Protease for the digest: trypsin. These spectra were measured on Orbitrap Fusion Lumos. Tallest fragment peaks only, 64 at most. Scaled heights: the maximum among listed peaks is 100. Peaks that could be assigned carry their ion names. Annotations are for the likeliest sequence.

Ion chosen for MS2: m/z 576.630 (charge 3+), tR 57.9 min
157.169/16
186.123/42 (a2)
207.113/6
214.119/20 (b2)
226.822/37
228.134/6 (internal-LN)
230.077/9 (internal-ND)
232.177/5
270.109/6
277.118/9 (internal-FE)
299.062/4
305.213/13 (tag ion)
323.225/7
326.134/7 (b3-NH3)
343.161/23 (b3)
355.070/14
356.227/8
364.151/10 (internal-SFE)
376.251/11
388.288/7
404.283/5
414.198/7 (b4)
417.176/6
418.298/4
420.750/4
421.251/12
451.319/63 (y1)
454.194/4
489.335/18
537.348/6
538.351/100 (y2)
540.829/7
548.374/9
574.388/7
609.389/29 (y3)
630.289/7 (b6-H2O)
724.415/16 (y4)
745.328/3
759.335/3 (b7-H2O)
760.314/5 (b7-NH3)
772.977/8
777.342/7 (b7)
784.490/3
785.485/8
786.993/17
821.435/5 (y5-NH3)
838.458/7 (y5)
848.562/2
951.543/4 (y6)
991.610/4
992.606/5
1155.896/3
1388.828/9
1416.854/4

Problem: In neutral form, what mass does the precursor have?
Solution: First m/z − 1.00728, then × 3: 1726.868 Da.

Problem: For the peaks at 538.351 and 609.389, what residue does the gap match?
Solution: Between the peaks lies a gap of 71.038, matching alanine (A), for which the residue mass is 71.037.

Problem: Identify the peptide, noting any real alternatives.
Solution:
1. NVEASFELNDASK(+304.21) (firm)

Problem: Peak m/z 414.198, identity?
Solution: The ion at m/z 414.198 is b4, corresponding to the first 4 residues (NVEA), charge 1+.

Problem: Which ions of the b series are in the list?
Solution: b2, b3, b4 and b7.